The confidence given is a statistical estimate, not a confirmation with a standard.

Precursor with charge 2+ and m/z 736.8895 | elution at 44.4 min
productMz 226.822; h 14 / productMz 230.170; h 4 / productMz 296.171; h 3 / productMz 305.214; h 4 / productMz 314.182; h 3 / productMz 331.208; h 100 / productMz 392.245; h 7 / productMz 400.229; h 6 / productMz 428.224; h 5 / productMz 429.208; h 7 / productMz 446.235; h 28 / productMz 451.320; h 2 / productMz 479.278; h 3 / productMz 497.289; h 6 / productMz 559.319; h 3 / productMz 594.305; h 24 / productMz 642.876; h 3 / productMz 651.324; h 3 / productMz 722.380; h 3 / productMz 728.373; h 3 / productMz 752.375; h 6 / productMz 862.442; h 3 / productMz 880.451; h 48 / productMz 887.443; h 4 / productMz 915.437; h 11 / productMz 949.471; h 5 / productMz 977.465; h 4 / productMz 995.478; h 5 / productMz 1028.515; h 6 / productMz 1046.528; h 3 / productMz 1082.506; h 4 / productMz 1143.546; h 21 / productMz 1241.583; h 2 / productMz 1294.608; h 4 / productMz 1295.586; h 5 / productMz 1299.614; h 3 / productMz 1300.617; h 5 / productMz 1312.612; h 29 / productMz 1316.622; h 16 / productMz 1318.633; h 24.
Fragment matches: {"y3+ +GVR": 331.21, "y4+ +N[+0.9840]": 446.24, "y5+ +L": 559.32, "y6+ +Y": 722.38, "y8+ +GT": 880.45, "b1+ +[+304.2071]-S": 392.25, "b2+ +S": 479.28, "y3-NH3+": 314.18, "y4-H2O+": 428.22, "y4-NH3+": 429.21, "y8-H2O+": 862.44, "y9-NH3+": 977.47, "p-NH3++": 728.37, "cleaved tag": 305.21}
Likeliest peptide: [+304.2071]-SSNGTYLN[+0.9840]GVR (confidence 0.50); else [+304.2071]-SSN[+0.9840]GTYLNGVR (confidence 0.45)
The fragments leave the site open.

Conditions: Proteins were cut into peptides with trypsin. Data acquired on Orbitrap Fusion Lumos.